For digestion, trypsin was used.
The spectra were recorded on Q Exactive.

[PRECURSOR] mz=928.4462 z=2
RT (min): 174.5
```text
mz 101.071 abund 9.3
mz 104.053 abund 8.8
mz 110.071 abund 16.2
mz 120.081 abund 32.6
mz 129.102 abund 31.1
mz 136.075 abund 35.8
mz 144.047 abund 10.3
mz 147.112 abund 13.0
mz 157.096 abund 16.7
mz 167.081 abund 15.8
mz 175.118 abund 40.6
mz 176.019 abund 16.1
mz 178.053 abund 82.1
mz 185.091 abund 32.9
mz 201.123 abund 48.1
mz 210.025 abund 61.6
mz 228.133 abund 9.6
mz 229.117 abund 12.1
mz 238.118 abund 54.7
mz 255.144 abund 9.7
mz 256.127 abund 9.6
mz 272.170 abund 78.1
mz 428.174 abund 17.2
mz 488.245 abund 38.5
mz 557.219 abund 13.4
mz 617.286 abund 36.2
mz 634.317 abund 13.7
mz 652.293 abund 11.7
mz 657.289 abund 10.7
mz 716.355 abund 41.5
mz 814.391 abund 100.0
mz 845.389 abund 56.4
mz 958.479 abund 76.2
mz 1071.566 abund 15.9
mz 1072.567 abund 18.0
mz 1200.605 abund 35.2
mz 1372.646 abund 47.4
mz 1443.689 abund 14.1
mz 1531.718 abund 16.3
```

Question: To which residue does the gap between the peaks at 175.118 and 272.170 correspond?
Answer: Spacing 97.052 -> proline (P), residue mass 97.053.

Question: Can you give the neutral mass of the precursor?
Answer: Taking the proton mass 1.00728 off the m/z and then multiplying by 2 gives 1854.878 Da.

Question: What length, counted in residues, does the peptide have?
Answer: Peptide length = 17 residues.

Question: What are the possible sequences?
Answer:
#1 DLPSAGDEILEVESEPR: 0.99

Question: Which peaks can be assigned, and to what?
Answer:
157.096  int PS-CO
167.081  int PS-H2O
175.118  y1
185.091  int PS
201.123  a2
229.117  b2
238.118  int PSA-H2O
255.144  y2-NH3
256.127  int PSA
272.170  y2
428.174  int PSAGD
488.245  y4
557.219  int PSAGDE
617.286  y5
716.355  y6
814.391  y15++
845.389  y7
958.479  y8
1071.566  y9
1072.567  y9 13C
1200.605  y10
1372.646  y12
1443.689  y13